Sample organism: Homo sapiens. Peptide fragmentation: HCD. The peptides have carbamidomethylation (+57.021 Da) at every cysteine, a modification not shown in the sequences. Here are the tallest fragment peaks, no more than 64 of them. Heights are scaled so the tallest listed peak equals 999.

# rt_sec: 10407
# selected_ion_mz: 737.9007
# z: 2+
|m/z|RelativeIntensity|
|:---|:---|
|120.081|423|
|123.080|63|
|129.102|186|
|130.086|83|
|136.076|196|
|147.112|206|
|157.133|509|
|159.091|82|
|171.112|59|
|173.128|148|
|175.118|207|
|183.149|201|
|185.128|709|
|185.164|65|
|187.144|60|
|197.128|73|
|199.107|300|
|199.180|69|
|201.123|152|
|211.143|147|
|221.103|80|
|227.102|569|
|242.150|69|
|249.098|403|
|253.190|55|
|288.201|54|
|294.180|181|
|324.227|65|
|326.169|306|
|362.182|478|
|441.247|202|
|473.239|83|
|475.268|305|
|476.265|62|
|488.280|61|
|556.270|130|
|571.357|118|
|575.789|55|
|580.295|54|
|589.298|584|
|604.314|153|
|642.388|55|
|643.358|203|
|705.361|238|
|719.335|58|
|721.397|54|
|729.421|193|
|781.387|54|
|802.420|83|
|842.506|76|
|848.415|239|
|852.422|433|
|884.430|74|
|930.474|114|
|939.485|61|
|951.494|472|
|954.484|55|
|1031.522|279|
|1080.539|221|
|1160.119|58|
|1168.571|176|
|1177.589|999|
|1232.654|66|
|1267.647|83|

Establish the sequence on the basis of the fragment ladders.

In neutral form, the 2+ precursor at m/z 737.9007 has a mass of 1473.787 Da.

y-ion ladder, read starting at the C-terminus, from H2O plus a proton (19.018):
y1 147.112: +128.094 = K
y2 294.180: +147.068 = F
y3 441.247: +147.067 = F
y4 604.314: +163.067 = Y
y5 705.361: +101.047 = T
y6 852.422: +147.061 = F
y7 951.494: +99.072 = V
y8 1080.539: +129.045 = E
y9 1177.589: +97.050 = P
End of the y ladder to MH+: 297.21 = an unread stretch

The steps fix {297.21}PEVFTYFFK, where a mass stands for residues that they leave open.

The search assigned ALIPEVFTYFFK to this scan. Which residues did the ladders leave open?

ALI accounts for the 297.21 gap (calc. 297.205).
Total: 1473.791 Da calculated, 1473.787 Da from the precursor.

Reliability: near certain
Matched peaks:
Imm-F 120.081
y1-H2O 129.102
y1-NH3 130.086
Imm-Y 136.076
y1 147.112
a2 157.133
internal IP-CO 183.149
b2 185.128
internal PE-CO 199.107
internal IP 211.143
internal PE 227.102
y2 294.180
internal LIP 324.227
internal PEV 326.169
y3 441.247
internal PEVF 473.239
y9-H2O++ 580.295
y9++ 589.298
y4 604.314
y5 705.361
y6 852.422
y7 951.494
y8 1080.539
y9 1177.589